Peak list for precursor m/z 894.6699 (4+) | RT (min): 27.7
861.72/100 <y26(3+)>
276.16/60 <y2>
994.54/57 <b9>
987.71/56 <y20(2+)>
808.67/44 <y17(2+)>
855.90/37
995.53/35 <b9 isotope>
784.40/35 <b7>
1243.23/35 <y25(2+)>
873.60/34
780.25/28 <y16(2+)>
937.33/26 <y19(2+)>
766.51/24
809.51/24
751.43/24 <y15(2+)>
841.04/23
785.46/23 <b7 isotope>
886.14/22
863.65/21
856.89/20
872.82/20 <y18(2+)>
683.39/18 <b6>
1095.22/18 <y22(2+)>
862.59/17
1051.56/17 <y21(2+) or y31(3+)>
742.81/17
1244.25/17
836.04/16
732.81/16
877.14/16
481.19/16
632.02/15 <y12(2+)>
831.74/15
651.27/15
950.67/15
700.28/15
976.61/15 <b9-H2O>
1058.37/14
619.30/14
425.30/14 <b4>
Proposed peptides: {"TEGHEETPLPPAQSQTQEGGPAAGKASGADERDTR": 0.99}
Modifications: none
Theoretical neutral mass: 3574.6520 Da
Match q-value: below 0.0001
Protein: Microtubule-associated protein 6 (Map6, Q7TSJ2)
Protein positions: 340-374
Species: Mus musculus
Observed mass: 3574.650 Da
Residues whose order the peaks leave open: T1-H4, P8-L9, P11-Q13, S14-Q15, P21-A23, G24-D33, T34-R35

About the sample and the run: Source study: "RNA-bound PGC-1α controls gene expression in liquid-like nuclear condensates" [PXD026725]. The sample was obtained from Mus musculus. Protease used: trypsin. MS2 resolution: low (0.5 m/z tolerance).